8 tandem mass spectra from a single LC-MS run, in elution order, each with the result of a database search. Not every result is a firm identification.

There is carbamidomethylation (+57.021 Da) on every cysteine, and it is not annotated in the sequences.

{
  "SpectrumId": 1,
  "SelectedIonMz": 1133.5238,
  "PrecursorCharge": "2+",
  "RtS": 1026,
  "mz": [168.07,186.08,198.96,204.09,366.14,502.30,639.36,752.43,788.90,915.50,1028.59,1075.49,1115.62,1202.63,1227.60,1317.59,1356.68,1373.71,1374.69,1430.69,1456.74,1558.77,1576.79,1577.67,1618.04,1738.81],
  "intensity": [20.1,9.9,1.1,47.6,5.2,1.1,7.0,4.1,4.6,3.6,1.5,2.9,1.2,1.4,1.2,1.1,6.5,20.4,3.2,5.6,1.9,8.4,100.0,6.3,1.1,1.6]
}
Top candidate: GN[Glycan:HexNAc2Hex3]SSLYLHQNIK 0.90
Backbone bonds with an ion: 8 of 11
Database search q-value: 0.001
Residues the ladder does not order: G1-N2, Q9-I11
What each peak is:
168.07 oxonium HexNAc-2H2O
186.08 oxonium HexNAc-H2O
204.09 oxonium HexNAc
366.14 oxonium HexHexNAc
502.30 y(4)
639.36 y(5)
752.43 y(6)
788.90 Y1++
915.50 y(7)
1028.59 y(8)
1115.62 y(9)
1202.63 y(10)
1227.60 b(11)
1373.71 Y0
1576.79 Y1

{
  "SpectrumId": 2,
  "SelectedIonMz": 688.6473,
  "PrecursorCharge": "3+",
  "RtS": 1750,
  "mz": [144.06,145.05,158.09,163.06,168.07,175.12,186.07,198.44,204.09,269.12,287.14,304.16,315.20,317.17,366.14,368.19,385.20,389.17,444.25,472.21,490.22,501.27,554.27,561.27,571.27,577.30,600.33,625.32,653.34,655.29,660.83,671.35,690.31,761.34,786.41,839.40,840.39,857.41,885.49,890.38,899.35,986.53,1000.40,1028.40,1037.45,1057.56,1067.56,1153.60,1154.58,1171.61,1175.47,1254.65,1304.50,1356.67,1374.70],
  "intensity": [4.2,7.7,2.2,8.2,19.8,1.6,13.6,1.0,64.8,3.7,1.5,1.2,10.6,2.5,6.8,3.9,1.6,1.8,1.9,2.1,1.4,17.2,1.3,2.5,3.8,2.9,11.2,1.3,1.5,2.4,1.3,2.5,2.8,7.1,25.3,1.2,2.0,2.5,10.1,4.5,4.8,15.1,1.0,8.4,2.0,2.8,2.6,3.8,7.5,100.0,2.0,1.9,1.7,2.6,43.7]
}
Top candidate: N[Glycan:HexNAc2Hex3]ATVWVGEPAK 0.90
Backbone bonds with an ion: 8 of 10
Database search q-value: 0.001
Residues the ladder does not order: P9-K11
What each peak is:
144.06 oxonium HexNAc fragment
158.09 a(2)
168.07 oxonium HexNAc-2H2O
186.07 oxonium HexNAc-H2O
204.09 oxonium HexNAc
269.12 b(3)-H2O
287.14 b(3)
315.20 y(3)
366.14 oxonium HexHexNAc
368.19 b(4)-H2O
444.25 y(4)
501.27 y(5)
554.27 b(5)-H2O
600.33 y(6)
653.34 b(6)-H2O
671.35 b(6)
786.41 y(7)
839.40 b(8)-H2O
840.39 b(8)-NH3
857.41 b(8)
885.49 y(8)
986.53 y(9)
1057.56 y(10)
1171.61 Y0
1374.70 Y1

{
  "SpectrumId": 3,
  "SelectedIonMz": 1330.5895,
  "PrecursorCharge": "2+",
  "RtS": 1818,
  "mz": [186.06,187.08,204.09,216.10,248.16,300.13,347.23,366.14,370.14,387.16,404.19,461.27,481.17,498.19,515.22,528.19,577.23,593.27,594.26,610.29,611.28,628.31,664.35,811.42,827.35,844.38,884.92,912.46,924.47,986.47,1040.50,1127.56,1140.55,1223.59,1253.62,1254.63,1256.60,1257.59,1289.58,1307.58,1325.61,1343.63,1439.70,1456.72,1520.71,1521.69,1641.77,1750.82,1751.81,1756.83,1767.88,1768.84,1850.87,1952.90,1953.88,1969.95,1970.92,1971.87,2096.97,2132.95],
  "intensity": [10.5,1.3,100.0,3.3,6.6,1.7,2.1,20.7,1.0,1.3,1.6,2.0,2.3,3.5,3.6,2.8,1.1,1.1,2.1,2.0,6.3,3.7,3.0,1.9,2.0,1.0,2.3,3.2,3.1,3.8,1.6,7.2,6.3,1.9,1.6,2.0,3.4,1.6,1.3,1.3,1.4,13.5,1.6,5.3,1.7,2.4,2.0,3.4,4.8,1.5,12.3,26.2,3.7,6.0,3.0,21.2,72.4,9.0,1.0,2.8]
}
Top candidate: TNNGQLSESQTFN[Glycan:HexNAc2Hex3]VTK 0.90
Backbone bonds with an ion: 8 of 15
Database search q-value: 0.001
Residues the ladder does not order: T1-N2, N3-G4, S7-E8, S9-F12, T15-K16
What each peak is:
204.09 oxonium HexNAc
216.10 b(2)
248.16 y(2)
300.13 internal-NGQ
347.23 y(3)
366.14 oxonium HexHexNAc
370.14 b(4)-NH3
387.16 b(4)
461.27 y(4)
498.19 b(5)-NH3
515.22 b(5)
528.19 oxonium Hex2HexNAc
610.29 b(6)-H2O
611.28 b(6)-NH3
628.31 b(6)
827.35 b(8)-NH3
844.38 b(8)
924.47 y(8)
1140.55 y(10)
1253.62 y(11)
1254.63 y(11) iso1
1289.58 b(12)-H2O
1307.58 b(12)
1520.71 b(14)
1767.88 Y0
1970.92 Y1

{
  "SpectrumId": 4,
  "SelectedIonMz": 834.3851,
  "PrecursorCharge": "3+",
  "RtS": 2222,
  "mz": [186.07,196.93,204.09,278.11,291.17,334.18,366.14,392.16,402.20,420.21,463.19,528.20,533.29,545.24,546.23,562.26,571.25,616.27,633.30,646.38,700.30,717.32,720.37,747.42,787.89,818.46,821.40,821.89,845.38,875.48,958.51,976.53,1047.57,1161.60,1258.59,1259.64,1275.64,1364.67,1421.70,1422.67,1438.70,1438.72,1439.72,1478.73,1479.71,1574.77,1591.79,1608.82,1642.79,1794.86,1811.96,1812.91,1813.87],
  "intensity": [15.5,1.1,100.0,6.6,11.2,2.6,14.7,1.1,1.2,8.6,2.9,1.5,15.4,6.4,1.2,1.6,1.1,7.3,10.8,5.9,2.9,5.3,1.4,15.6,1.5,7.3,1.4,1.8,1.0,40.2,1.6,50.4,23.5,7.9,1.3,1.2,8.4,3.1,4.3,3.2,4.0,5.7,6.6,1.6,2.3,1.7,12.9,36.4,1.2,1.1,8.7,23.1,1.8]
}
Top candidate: unassigned

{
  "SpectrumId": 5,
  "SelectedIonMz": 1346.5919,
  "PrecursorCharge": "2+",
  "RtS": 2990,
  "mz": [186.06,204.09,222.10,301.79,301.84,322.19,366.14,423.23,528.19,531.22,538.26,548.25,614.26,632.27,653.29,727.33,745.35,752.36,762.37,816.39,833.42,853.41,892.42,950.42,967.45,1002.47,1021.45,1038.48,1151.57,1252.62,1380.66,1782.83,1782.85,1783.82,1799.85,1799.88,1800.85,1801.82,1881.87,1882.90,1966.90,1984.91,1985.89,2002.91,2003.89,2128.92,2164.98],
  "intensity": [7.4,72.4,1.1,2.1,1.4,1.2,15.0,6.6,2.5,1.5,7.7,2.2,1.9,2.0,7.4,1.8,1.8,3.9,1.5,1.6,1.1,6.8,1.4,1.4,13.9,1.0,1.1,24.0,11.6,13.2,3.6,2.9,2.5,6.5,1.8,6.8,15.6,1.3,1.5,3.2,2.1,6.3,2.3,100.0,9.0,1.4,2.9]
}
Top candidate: FASN[Glycan:HexNAc2Hex3]QTLANTVDDTFR 0.90
Backbone bonds with an ion: 11 of 15
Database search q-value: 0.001
Residues the ladder does not order: F1-N4, F15-R16
What each peak is:
204.09 oxonium HexNAc
322.19 y(2)
366.14 oxonium HexHexNAc
423.23 y(3)
528.19 oxonium Hex2HexNAc
531.22 b(5)-NH3
538.26 y(4)
548.25 b(5)
632.27 b(6)-NH3
653.29 y(5)
745.35 b(7)-NH3
752.36 y(6)
762.37 b(7)
816.39 b(8)-NH3
833.42 b(8)
853.41 y(7)
950.42 y(8)-NH3
967.45 y(8)
1021.45 y(9)-NH3
1038.48 y(9)
1151.57 y(10)
1252.62 y(11)
1380.66 y(12)
1799.85 Y0
2002.91 Y1

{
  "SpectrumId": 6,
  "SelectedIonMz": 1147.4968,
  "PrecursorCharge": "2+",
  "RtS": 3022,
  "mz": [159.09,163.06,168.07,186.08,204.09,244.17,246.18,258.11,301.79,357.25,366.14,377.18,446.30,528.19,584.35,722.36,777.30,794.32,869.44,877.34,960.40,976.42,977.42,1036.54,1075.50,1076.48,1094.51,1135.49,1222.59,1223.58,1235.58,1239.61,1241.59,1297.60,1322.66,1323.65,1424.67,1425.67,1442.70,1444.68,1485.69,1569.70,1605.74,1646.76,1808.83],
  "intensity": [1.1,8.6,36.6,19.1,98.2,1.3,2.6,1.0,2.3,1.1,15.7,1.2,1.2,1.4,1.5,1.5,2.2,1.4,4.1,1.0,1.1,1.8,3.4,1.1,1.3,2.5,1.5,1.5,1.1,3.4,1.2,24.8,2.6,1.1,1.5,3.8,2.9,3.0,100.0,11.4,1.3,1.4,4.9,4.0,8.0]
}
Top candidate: WGYSN[Glycan:HexNAc2Hex4]WTVVK 0.90
Backbone bonds with an ion: 2 of 9
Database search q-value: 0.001
Residues the ladder does not order: W1-W6, T7-V8, V9-K10
What each peak is:
159.09 Imm-W
168.07 oxonium HexNAc-2H2O
186.08 oxonium HexNAc-H2O
204.09 oxonium HexNAc
246.18 y(2)
366.14 oxonium HexHexNAc
446.30 y(4)
528.19 oxonium Hex2HexNAc
777.30 b(6)-NH3
794.32 b(6)
976.42 b(8)-H2O
977.42 b(8)-NH3
1075.50 b(9)-H2O
1076.48 b(9)-NH3
1239.61 Y0
1442.70 Y1

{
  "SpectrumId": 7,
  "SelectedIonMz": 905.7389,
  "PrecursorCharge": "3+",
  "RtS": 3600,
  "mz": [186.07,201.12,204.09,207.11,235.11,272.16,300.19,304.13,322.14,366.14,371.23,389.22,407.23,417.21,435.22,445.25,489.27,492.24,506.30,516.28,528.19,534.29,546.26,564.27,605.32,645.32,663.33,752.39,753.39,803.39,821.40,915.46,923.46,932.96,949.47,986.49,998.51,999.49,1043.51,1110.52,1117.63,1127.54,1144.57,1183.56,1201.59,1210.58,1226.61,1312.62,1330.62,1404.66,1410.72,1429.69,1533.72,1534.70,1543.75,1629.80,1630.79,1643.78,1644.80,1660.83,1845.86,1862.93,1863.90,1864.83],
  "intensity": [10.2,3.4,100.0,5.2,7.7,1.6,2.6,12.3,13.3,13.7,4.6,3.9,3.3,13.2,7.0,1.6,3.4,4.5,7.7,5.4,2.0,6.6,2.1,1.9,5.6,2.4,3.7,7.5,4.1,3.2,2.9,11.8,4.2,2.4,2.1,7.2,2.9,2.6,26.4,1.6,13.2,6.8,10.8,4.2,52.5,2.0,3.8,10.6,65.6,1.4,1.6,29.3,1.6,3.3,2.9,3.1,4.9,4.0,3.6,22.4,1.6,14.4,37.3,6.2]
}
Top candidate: YASLVEGTGAYFLN[Glycan:HexNAc2Hex4]R 0.90
Backbone bonds with an ion: 7 of 14
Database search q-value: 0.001
Residues the ladder does not order: Y1-A2, G7-T8, G9-A10, Y11-R15
What each peak is:
201.12 internal-SL
204.09 oxonium HexNAc
207.11 a(2)
235.11 b(2)
272.16 internal-ASL
300.19 internal-SLV
304.13 b(3)-H2O
322.14 b(3)
366.14 oxonium HexHexNAc
371.23 internal-ASLV
407.23 a(4)
417.21 b(4)-H2O
435.22 b(4)
506.30 a(5)
516.28 b(5)-H2O
528.19 oxonium Hex2HexNAc
534.29 b(5)
564.27 y(10)++
645.32 b(6)-H2O
663.33 b(6)
803.39 b(8)-H2O
821.40 b(8)
923.46 y(8)-H2O
949.47 b(10)
998.51 y(9)
1110.52 y(10)-NH3
1127.54 y(10)
1226.61 y(11)
1660.83 Y0
1863.90 Y1

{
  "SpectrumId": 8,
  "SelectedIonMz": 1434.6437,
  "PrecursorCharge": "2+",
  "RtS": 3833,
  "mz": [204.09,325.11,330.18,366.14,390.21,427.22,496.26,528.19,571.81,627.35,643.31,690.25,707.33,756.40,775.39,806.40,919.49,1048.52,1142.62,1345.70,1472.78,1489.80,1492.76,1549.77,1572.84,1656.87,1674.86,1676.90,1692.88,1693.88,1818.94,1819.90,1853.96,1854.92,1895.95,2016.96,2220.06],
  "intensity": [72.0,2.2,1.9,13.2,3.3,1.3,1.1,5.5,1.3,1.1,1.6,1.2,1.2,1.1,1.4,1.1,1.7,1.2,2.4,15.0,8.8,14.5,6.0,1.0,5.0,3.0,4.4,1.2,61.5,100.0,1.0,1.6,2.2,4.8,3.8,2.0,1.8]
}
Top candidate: not identified

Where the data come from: Material from Sordaria macrospora was analysed. Recorded for this sample: strain: R19027 (wild type); genotype: wild type; genome: PRJNA391581; material: mycelium; time: 7 days; medium: BMM liquid medium; method: trypsin digestion, pH 8. Cleaved with trypsin.